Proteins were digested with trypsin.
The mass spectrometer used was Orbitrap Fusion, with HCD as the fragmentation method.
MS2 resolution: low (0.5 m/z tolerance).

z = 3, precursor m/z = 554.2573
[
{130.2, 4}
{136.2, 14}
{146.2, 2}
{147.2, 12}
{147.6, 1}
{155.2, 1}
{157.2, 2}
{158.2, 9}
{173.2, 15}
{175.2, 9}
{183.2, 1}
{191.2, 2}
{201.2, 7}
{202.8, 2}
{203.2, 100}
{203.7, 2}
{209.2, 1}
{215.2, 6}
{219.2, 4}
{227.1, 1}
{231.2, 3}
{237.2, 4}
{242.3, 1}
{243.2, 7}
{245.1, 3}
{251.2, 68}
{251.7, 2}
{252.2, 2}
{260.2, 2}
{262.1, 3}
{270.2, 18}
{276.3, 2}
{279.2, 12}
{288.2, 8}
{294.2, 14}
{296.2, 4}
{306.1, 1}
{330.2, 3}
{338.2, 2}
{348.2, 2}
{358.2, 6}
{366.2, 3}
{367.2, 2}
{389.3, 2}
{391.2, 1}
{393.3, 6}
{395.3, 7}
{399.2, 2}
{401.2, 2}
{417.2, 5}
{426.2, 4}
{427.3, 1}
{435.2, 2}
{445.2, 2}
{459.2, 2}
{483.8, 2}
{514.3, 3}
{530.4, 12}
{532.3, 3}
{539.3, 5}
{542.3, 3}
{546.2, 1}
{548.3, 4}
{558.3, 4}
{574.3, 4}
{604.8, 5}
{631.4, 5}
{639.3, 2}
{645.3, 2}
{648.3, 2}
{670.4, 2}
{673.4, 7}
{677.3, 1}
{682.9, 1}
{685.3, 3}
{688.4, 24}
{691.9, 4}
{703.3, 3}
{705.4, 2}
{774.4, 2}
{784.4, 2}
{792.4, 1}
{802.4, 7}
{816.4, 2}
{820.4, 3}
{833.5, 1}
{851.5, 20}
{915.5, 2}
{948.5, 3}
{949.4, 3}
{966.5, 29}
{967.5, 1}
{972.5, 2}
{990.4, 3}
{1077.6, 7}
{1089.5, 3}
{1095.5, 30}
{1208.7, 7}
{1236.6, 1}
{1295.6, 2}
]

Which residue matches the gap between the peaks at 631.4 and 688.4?
The gap amounts to 57.0; the matching residue is glycine (G) at residue mass 57.0.

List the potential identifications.
FMSSLEDYGTHVFK (confidence 99%)

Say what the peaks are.
Imm-Y	136.2
y1	147.2
a2	251.2
b2	279.2
y2	294.2
a3	338.2
b3	366.2
y3	393.3
y7²⁺	426.2
y4	530.4
y9-H2O²⁺	539.3
y10²⁺	604.8
y5	631.4
y11²⁺	648.3
y6	688.4
y12²⁺	691.9
y7	851.5
y8-H2O	948.5
y8	966.5
y8 isotope	967.5
y9-H2O	1077.6
y9	1095.5
y10	1208.7
y11	1295.6

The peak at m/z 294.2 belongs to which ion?
The identity of the m/z 294.2 peak is y2: the last 2 residues (FK), charge 1+.